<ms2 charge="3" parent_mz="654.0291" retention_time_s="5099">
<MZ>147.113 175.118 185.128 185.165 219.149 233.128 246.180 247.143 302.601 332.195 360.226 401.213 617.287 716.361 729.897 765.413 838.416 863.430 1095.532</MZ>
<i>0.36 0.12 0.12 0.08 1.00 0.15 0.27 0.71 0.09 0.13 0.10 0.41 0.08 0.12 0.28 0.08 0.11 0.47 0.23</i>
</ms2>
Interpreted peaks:
mz,ion
219.149,a2+
247.143,b2+
147.113,y1+
729.897,y13++
246.180,y2+
332.195,FLA internal
185.128,LA internal
360.226,b3+
765.413,y14++
Peptide call: VFLAAPTSSDERLDLVVK
Chance of being right: 0.90
PTMs: none
Chemical formula: C88H146N22O28
Intensity explained: 62%
Bond coverage: 6 of 17
From protein: Tryptophan synthase alpha chain (trpA, A0AAJ5VEB7)
Precursor neutral mass: 1959.065 Da
Stretches of unproven order: V1-F2, P6-V16
Probable co-eluting peptide: FDKGYINPYFVTDPER (3+, m/z 654.32): y1+ 175.118, y3+ 401.213, y5+ 617.287, y6+ 716.361, y7+ 863.430

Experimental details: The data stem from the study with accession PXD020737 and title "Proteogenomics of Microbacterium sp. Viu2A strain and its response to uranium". The sample was obtained from Microbacterium sp. Recorded for this sample: strain: Viu2A. Protease: trypsin. The measurements were made on Q Exactive HF.